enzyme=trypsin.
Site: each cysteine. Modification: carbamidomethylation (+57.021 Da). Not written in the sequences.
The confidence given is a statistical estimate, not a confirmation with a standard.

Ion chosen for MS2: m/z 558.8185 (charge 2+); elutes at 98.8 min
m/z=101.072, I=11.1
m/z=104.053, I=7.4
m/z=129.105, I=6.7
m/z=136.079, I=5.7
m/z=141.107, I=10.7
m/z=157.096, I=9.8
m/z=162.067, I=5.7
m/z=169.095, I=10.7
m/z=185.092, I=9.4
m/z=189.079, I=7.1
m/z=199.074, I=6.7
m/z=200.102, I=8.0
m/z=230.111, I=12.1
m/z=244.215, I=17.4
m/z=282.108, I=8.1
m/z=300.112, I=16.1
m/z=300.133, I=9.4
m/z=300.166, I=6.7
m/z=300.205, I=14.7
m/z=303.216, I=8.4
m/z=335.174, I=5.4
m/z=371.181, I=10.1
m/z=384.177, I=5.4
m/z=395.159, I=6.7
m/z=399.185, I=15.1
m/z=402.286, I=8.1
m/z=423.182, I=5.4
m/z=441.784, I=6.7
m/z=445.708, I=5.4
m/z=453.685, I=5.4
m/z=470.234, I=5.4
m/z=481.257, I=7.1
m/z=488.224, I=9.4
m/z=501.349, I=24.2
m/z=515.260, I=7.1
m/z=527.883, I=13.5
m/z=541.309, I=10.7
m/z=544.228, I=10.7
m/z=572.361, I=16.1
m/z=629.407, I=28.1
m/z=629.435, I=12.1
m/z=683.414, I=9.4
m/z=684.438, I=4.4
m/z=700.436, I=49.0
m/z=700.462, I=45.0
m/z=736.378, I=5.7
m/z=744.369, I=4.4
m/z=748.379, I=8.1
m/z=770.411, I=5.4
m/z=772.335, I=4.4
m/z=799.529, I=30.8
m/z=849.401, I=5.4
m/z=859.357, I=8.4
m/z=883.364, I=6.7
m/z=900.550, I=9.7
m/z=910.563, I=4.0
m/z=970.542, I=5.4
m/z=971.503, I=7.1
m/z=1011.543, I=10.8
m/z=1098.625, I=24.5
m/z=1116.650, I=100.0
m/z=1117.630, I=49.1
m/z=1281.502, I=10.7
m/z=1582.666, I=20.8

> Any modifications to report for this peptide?
Negative.

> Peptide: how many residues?
Length: 10 residues.

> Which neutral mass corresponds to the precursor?
1115.622 Da, from (m/z − 1.00728) × 2.

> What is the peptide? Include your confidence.
ESTVAQVVRK [99%]

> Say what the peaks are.
303.216	y2+
402.286	y3+
501.349	y4+
629.407	y5+
700.436	y6+
799.529	y7+
900.550	y8+
970.542	b9+
683.414	y6-NH3+
441.784	y8-H2O++
199.074	b2-H2O+
399.185	b4-H2O+
101.072	Q immonium

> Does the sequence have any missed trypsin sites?
Yes, 1; the enzyme did not cut after R9.